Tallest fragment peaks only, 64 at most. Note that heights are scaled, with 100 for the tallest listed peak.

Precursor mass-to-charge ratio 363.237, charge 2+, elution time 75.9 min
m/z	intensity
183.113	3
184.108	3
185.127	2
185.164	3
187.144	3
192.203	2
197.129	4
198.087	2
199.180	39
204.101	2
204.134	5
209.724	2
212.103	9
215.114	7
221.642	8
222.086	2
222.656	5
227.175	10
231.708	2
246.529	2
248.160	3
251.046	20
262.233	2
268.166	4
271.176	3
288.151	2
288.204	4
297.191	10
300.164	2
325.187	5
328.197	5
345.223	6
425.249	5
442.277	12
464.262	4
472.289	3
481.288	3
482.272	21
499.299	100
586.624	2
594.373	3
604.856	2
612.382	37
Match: ILGPGLR
How sure: confident
Mods: none
Bond coverage: 5 of 6
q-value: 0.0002
Protein: Aminotransferase, class I (CT0110, Q8KG58)
Location: 240-246
Residues whose order the peaks leave open: L6-R7
Peaks accounted for: y5 at 499.299, a2 at 199.180, y6 at 612.382, y5-NH3 at 482.272, y4 at 442.277, b2 at 227.175, internal GPG at 212.103, y4^2+ at 221.642, y3 at 345.223, internal LGPG at 325.187, y3-NH3 at 328.197, y4-NH3 at 425.249, internal LGP at 268.166, y2 at 288.204, y2-NH3 at 271.176

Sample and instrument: The analysed material came from Chlorobaculum tepidum TLS. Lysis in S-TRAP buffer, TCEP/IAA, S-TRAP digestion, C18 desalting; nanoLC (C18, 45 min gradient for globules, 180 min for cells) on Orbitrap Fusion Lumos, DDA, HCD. Recorded for this sample: material: whole cell lysate; time: 20 hours post incubation. Digest: trypsin. The fragments were produced by HCD.